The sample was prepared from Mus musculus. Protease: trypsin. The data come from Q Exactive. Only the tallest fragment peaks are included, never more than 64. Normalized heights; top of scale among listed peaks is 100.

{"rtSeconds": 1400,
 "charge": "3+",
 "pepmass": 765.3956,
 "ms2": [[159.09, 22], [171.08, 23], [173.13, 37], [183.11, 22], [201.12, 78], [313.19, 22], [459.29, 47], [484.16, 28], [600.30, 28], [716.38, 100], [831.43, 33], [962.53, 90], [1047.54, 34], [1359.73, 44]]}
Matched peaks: 159.09 is W immonium, 173.13 is a2, 183.11 is b2-18, 201.12 is b2, 313.19 is internal PSK, 459.29 is y4, 962.53 is y8, 1047.54 is y19^2, 1359.73 is y11
Candidate peptides:
1) VTSTSGTITSPNWPDKYPSKK (confidence 60%)